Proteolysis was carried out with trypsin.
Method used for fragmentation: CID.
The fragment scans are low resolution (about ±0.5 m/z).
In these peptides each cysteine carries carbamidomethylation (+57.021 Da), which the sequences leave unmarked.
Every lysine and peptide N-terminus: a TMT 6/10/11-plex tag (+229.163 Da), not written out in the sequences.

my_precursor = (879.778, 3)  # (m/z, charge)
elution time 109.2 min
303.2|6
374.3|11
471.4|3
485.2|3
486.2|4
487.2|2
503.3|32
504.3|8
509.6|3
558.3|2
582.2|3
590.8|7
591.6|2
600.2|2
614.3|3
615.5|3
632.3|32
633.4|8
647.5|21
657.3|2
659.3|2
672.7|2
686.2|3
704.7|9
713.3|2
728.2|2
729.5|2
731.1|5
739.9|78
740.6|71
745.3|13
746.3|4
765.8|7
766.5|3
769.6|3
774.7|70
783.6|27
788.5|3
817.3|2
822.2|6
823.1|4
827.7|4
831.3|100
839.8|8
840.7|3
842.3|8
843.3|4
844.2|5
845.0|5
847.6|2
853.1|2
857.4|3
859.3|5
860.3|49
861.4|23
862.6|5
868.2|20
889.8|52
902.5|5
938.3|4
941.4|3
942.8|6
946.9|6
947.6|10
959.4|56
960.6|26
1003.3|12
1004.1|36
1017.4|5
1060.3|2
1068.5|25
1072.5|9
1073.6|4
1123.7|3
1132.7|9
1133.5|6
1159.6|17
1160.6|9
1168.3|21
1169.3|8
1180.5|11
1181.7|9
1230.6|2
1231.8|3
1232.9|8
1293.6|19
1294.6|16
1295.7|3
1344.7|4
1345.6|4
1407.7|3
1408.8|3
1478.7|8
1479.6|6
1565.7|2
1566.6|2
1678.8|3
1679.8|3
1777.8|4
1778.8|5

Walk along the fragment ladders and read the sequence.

The precursor's neutral mass is 2636.312 Da, given m/z 879.778 and charge 3+.

y ladder as read from the C-terminus, with water plus a proton (19.018) as the base:
y2 303.2: +284.2 = a gap that could be F + H, or H + M(+15.99), or Q + R
y3 374.3: +71.1 = A
y4 503.3: +129.0 = E
y5 632.3: +129.0 = E
y6 745.3: +113.0 = L/I
y7 860.3: +115.0 = D
y8 959.4: +99.1 = V
y9 1072.5: +113.1 = L/I
y10 1159.6: +87.1 = S
y11 1230.6: +71.0 = A
y12 1344.7: +114.1 = N
Step from the final y ion to the whole peptide (MH+): 1292.6 = residues not identified by this step

The b-ion series, read from the N-terminus, with a start of 1.007 (one proton):
b2 471.4: +470.4 = a gap that could be L/I + Q, after taking off the terminal +229.16
b3 558.3: +86.9 = S
b4 659.3: +101.0 = T
b5 788.5: +129.2 = E
b6 902.5: +114.0 = N
b7 1017.4: +114.9 = D
b8 1180.5: +163.1 = Y
b9 1293.6: +113.1 = L/I
b10 1407.7: +114.1 = N
b11 1478.7: +71.0 = A
b12 1565.7: +87.0 = S
b13 1678.8: +113.1 = L/I
b14 1777.8: +99.0 = V

The steps fix [470.4 Da]STENDYLNASLVDLEEA[284.2 Da], where a mass stands for residues that they leave open. I and L are not distinguished.

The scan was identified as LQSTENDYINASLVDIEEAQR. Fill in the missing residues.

470.4 = [TMT6plex]-LQ (calculated 470.306)
284.2 = QR (calculated 284.160)
Its calculated mass is 2636.313 Da, and the precursor gives 2636.312.

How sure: 99%
Peaks accounted for:
303.2	y2
374.3	y3
471.4	b2
485.2	y4-H2O
486.2	y4-NH3
503.3	y4
504.3	y4 isotope
558.3	b3
614.3	y5-H2O
632.3	y5
633.4	y5 isotope
647.5	b9 2+
659.3	b4
672.7	y12 2+
704.7	b10 2+
729.5	y13 2+
739.9	b11 2+
745.3	y6
746.3	y6 isotope
774.7	b12-H2O 2+
783.6	b12 2+
788.5	b5
831.3	b13-H2O 2+
860.3	y7
861.4	y7 isotope
868.2	y15 2+
889.8	b14 2+
902.5	b6
941.4	y8-H2O
959.4	y8
960.6	y8 isotope
1003.3	b16 2+
1017.4	b7
1068.5	b17 2+
1072.5	y9
1073.6	y9 isotope
1132.7	b18 2+
1159.6	y10
1160.6	y10 isotope
1168.3	b19 2+
1180.5	b8
1181.7	b8 isotope
1230.6	y11
1293.6	b9
1294.6	b9 isotope
1344.7	y12
1345.6	y12 isotope
1407.7	b10
1408.8	b10 isotope
1478.7	b11
1479.6	b11 isotope
1565.7	b12
1566.6	b12 isotope
1678.8	b13
1679.8	b13 isotope
1777.8	b14
1778.8	b14 isotope